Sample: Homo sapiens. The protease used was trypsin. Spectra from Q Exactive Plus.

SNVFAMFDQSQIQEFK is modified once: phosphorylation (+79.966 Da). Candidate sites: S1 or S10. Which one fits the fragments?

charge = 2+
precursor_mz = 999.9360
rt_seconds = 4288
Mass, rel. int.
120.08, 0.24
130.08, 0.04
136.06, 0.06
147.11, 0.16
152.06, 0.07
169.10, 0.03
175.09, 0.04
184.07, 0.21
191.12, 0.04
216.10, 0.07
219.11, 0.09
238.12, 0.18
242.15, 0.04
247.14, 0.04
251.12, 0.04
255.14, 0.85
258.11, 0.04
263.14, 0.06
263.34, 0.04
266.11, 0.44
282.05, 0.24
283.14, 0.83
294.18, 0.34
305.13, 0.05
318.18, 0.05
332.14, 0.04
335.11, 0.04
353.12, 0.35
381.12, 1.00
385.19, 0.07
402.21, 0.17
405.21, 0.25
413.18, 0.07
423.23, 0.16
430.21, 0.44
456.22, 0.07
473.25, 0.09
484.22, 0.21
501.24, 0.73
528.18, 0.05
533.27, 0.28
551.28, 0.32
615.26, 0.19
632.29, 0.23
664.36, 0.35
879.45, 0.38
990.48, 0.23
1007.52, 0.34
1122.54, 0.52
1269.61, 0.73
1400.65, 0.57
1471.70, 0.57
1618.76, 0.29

Evidence: b3 at 381.12, y10 at 1269.61 and y11 at 1400.65. Fits S1. Does not fit S10. The residue carrying it is S1: S[+79.9663]NVFAMFDQSQIQEFK.

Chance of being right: 0.99
Ions assigned:
F immonium	120.08
y1-NH3	130.08
y1	147.11
b2-H3PO4	184.07
internal FA-CO	191.12
internal QS	216.10
internal FA	219.11
internal QI	242.15
internal VF	247.14
internal QE	258.11
b2	282.05
b3-H3PO4	283.14
y2	294.18
internal VFA	318.18
a3	353.12
b3	381.12
y3-H2O	405.21
y3	423.23
b4-H3PO4	430.21
b5-H3PO4	501.24
b4	528.18
y4-H2O	533.27
y4	551.28
b6-H3PO4	632.29
y5	664.36
y7	879.45
y8-NH3	990.48
y8	1007.52
y9	1122.54
y10	1269.61
y11	1400.65
y12	1471.70
y13	1618.76